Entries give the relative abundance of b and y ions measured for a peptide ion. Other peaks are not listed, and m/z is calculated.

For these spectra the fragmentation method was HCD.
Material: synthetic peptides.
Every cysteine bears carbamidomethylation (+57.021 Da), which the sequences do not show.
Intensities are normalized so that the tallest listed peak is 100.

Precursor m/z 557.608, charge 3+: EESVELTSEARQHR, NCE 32
175.119 9 y1+
442.228 6 y7++
492.752 25 y8++
549.294 44 y9++
613.815 100 y10++
663.350 15 y11++
706.866 56 y12++
771.387 7 y13++

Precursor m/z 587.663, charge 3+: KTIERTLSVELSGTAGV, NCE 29
118.086 56 y1+
175.108 100 y2+
246.145 20 y3+
465.274 5 b8++
514.809 4 b9++
579.330 37 b10++
635.872 42 b11++
679.388 19 b12++
707.899 24 b13++
758.422 42 b14++
766.420 3 y15++
793.941 22 b15++
822.452 28 b16++
842.509 4 b7+
929.541 7 b8+
1157.652 7 b10+
1270.737 3 b11+

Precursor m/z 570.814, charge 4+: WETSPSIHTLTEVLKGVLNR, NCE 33
175.119 6 y1+
316.129 26 b2+
343.719 20 y6++
400.261 9 y7++
402.246 9 y3+
417.177 3 b3+
449.795 11 y8++
493.960 18 y13+++
501.314 6 y4+
514.317 3 y9++
531.654 5 y14+++
558.336 93 y5+
560.665 5 y15+++
564.840 8 y10++
593.016 100 y16+++
621.382 15 y11++
622.027 31 y17+++
655.709 25 y18+++
671.906 34 y12++
686.431 32 y6+
698.723 12 y19+++
740.436 42 y13++
796.978 5 y14++
799.515 11 y7+
840.494 9 y15++
889.020 32 y16++
898.583 5 y8+
932.536 11 y17++
1128.674 4 y10+
1241.758 2 y11+
1342.805 3 y12+

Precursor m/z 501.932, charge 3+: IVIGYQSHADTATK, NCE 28
147.113 4 y1+
213.160 21 b2+
248.160 4 y2+
319.198 1 y3+
326.244 1 b3+
372.188 1 y7++
415.704 1 y8++
420.245 6 y4+
479.733 3 y9++
535.272 2 y5+
561.265 10 y10++
589.775 42 y11++
606.309 5 y6+
646.318 100 y12++
695.852 14 y13++
743.368 6 y7+
830.400 11 y8+
958.459 3 y9+
1121.522 1 y10+
1178.544 3 y11+

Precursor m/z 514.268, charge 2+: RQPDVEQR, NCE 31
175.119 16 y1+
285.167 12 b2+
303.178 100 y2+
497.247 50 b4+
531.289 47 y4+
596.315 15 b5+
725.358 69 b6+
743.368 18 y6+
871.427 20 y7+

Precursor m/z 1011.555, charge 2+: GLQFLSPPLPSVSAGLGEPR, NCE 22
171.113 1 b2+
272.172 6 y2+
299.171 7 b3+
401.214 1 y3+
446.240 10 b4+
458.236 4 y4+
559.324 23 b5+
571.320 1 y5+
628.341 10 y6+
646.356 52 b6+
688.880 90 y14++
699.378 2 y7+
732.396 9 y15++
743.409 3 b7+
786.410 5 y8+
788.938 2 y16++
840.461 1 b8+
862.473 4 y17++
885.479 1 y9+
926.502 4 y18++
953.545 13 b9+
972.511 1 y10+
1069.564 21 y11+
1182.648 1 y12+
1236.699 2 b12+
1279.700 8 y13+
1323.731 1 b13+
1376.753 100 y14+
1394.768 1 b14+
1463.785 41 y15+
1564.873 2 b16+
1576.869 5 y16+
1723.938 1 y17+
1750.937 3 b18+

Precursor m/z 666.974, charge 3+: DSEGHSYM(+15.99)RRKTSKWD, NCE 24
203.066 6 b2+
320.124 29 y2+
526.189 5 b5+
682.312 7 b11++
737.367 7 y11++
805.896 9 y12++
834.407 28 y13++
840.400 100 b14++
898.928 11 y14++

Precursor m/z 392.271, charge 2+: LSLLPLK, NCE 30
147.113 13 y1+
201.123 30 b2+
260.197 7 y2+
314.207 6 b3+
357.250 100 y3+
427.292 2 b4+
470.334 26 y4+
583.418 47 y5+
670.450 97 y6+